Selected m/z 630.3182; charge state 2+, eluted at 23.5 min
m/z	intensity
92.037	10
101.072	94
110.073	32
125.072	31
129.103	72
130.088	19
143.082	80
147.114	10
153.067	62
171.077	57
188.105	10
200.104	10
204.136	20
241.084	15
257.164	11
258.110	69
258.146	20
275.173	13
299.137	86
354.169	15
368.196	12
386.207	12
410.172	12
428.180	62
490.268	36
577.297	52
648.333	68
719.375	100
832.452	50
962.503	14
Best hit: [Acetyl]-GAQELAASSQQK (0.85)
Molecular formula: C51H86N16O21 | Calculated mass: 1258.6153 Da | Cleavages seen: 9 of 11 | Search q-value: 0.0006 | Taxon: Homo sapiens | Precursor neutral mass: 1258.622 Da | Residues the ladder does not order: G1-A2, S9-Q10
Assigned peaks:
719.375 y7
101.072 imm(Q)
299.137 b3
143.082 a2
129.103 y1-H2O
258.110 int(QE)
648.333 y6
153.067 b2-H2O
428.180 b4
171.077 b2
577.297 y5
832.452 y8
490.268 y4
258.146 y2-NH3
130.088 y1-NH3
275.173 y2
386.207 y3-NH3
410.172 b4-H2O
257.164 y2-H2O
200.104 int(AQ)
147.114 y1

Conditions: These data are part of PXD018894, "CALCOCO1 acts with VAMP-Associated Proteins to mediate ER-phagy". The origin of the sample is Homo sapiens. Conditions of this sample: strain: Flp-In T-REx HEK293; material: cell lysate; genotype: stable expression of EGFP-CALCOCO1; treatment: bait: EGFP-CALCOCO1; extract: GFP immunoprecipitate. The proteins had been digested by trypsin. Instrument: Q Exactive (fragmentation by HCD).